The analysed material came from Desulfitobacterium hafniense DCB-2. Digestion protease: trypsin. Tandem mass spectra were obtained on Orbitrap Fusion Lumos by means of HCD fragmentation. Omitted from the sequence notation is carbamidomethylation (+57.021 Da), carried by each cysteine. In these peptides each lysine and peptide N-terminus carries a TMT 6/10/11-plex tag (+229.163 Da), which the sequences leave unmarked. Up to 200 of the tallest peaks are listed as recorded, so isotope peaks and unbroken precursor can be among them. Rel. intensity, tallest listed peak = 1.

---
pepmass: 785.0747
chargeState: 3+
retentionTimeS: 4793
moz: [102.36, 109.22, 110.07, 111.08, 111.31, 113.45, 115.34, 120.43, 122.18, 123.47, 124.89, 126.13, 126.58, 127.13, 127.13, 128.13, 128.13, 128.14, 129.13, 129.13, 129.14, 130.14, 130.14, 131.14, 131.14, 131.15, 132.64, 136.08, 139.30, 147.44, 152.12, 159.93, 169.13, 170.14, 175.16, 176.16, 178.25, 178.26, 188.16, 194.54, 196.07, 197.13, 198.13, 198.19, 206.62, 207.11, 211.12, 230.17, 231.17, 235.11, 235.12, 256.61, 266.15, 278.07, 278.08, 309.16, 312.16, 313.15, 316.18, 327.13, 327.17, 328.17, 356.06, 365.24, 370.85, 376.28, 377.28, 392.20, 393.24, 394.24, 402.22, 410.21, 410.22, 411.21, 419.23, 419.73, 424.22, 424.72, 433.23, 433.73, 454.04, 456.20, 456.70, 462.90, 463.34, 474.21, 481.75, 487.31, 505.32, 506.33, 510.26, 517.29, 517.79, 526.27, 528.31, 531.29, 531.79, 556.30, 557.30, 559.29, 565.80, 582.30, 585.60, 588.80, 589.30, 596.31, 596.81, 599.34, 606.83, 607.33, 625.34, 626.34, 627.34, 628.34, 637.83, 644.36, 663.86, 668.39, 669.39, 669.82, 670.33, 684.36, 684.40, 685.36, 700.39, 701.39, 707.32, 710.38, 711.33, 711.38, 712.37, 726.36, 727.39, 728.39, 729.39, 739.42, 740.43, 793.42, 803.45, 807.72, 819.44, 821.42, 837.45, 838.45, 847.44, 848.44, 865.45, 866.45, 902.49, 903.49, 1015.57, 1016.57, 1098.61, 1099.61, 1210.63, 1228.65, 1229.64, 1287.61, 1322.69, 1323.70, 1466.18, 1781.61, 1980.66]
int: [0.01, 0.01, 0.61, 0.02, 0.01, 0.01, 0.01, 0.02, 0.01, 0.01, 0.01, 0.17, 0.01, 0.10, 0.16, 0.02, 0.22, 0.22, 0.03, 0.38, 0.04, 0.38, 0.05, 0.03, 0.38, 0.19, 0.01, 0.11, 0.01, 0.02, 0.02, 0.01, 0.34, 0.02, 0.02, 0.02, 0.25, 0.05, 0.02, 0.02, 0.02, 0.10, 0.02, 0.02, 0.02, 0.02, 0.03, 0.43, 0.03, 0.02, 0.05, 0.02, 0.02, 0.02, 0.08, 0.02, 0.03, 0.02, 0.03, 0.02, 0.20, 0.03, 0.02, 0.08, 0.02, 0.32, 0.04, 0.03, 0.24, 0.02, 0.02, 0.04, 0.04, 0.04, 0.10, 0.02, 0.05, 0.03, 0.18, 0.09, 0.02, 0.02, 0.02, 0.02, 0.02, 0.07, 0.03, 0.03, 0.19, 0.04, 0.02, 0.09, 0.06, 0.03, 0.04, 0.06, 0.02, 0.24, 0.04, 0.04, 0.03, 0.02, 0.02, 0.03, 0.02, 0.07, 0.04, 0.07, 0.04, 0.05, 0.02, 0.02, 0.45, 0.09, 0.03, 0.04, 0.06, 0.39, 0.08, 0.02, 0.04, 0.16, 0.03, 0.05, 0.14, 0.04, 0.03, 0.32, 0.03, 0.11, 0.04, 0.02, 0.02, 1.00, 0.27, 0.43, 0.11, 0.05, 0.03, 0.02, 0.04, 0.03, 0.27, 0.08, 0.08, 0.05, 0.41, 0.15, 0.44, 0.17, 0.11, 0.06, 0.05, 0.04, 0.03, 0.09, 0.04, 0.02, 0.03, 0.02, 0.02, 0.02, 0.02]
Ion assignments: nothing assigned
Likeliest peptide: no confident match
Precursor neutral mass: 2352.202 Da